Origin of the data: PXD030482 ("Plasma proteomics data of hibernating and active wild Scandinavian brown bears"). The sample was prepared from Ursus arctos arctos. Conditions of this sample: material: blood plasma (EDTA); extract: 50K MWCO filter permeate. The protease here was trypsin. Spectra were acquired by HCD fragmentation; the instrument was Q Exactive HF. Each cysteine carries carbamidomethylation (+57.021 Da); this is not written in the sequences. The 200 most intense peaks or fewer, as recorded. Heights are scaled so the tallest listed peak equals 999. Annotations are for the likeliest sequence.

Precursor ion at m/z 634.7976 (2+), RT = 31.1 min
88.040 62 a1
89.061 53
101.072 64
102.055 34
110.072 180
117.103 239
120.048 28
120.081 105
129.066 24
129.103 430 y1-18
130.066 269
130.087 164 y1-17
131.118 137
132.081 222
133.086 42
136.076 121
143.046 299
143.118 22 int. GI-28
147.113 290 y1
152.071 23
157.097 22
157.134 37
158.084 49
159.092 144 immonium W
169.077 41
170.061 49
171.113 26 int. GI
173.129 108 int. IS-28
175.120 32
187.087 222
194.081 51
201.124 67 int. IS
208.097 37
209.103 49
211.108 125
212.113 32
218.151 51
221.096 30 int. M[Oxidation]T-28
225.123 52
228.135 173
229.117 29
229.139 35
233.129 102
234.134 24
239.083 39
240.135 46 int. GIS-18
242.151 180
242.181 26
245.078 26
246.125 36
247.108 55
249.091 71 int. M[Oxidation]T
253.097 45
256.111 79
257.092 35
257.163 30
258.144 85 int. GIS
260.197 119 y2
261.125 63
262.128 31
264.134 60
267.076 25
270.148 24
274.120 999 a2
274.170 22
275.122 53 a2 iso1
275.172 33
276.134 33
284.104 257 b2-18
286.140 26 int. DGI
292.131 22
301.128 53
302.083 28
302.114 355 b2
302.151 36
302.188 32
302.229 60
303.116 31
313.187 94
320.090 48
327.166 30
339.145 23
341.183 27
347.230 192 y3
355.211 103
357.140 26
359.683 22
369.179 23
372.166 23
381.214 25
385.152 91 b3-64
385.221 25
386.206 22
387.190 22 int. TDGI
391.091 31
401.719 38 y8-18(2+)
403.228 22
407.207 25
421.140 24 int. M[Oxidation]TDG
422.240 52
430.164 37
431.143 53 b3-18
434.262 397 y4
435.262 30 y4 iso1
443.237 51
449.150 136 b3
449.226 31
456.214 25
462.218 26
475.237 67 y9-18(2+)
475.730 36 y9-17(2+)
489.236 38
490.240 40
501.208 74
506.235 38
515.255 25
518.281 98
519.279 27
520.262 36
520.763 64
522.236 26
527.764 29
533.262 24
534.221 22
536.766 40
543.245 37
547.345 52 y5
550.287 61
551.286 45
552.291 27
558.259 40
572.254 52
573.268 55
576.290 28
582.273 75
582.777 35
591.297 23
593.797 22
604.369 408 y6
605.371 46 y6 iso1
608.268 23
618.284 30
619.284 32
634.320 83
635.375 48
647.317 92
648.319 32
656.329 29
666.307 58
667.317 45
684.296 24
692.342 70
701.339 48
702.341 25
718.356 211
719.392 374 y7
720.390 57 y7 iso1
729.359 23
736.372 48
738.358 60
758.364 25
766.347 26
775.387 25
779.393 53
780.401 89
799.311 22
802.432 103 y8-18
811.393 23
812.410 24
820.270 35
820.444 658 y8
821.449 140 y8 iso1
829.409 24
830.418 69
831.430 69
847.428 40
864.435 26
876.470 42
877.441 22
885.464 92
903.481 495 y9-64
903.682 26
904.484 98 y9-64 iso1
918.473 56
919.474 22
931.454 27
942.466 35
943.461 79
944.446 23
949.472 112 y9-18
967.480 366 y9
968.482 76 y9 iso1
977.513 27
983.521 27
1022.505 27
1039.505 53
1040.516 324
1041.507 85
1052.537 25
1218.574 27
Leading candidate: DWM[Oxidation]TDGISSLK
ID confidence: 99%
Modifications: oxidation on M3
Molecular formula: C54H85N13O20S
Error: +4.1 ppm
Bonds covered: 9 of 10
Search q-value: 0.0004
From protein: Apolipoprotein C-III (APOC3, A0A452S109)
Residues: 61-71
Likely co-fragmented peptide: VQPYLDEFQK, charge 2, m/z 633.83; its peaks: b2 228.135, y2 275.172, y3 422.240, y4 551.286, y5 666.307, y6 779.393, y7 942.466